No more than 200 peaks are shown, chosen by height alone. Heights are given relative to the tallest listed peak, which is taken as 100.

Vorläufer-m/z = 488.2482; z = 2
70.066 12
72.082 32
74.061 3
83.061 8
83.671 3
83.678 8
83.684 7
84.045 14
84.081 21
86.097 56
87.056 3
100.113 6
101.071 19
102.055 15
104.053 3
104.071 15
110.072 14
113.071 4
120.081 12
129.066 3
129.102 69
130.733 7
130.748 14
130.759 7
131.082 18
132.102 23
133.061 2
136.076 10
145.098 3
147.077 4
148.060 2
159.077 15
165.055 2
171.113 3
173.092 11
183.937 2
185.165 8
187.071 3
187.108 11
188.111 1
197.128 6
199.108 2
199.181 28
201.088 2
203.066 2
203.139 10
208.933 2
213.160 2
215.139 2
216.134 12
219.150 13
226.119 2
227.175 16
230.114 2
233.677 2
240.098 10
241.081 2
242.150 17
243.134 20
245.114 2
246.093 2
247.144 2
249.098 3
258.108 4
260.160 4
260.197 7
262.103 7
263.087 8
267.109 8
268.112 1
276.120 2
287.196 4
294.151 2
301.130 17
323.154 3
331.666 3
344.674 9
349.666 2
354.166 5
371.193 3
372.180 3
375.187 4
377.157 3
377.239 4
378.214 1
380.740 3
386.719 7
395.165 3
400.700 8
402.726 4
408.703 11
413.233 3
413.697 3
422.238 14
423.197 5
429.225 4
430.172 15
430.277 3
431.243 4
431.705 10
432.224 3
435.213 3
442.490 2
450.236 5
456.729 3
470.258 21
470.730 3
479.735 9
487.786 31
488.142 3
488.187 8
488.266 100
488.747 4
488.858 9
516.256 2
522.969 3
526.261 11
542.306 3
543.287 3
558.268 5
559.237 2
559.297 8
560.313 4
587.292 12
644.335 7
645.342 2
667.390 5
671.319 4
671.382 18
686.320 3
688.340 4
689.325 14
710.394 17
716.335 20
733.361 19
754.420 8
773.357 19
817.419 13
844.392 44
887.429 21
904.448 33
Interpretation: ASKYHEQL (0.99)
Modified residues: none | Molecular formula: C43H66N12O14 | Precursor mass error: -0.3 ppm | Cleavages seen: 7 of 7 | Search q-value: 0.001
Fragment matches:
132.102 → y1
260.160 → y2
526.261 → y4
689.325 → y5
817.419 → y6
904.448 → y7
159.077 → b2
450.236 → b4
587.292 → b5
294.151 → b5^2
716.335 → b6
844.392 → b7
242.150 → y2-H2O
243.134 → y2-NH3
371.193 → y3-H2O
372.180 → y3-NH3
671.319 → y5-H2O
400.700 → y6-NH3^2
887.429 → y7-NH3
432.224 → b4-H2O
349.666 → b6-H2O^2
413.697 → b7-H2O^2
131.082 → a2
422.238 → a4
559.297 → a5
688.340 → a6
479.735 → p-NH3^2
377.157 → internal-HEQ-H2O
395.165 → internal-HEQ
429.225 → internal-KYH
430.172 → internal-YHE
516.256 → internal-SKYH
558.268 → internal-KYHE
84.045 → imm. E-H2O
84.081 → imm. K-NH3
86.097 → imm. L/I
101.071 → imm. Q
102.055 → imm. E
110.072 → imm. H
136.076 → imm. Y

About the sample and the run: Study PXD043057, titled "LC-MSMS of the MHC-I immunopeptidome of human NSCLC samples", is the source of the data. The sample was obtained from Homo sapiens. Sample conditions: material: lung tumor tissue; clinical group: non-small cell lung carcinoma; extract: MHC class I immunoprecipitation (W6/32), eluted peptides. Digestion: none; peptides measured without protease treatment. Data acquired on orbitrap.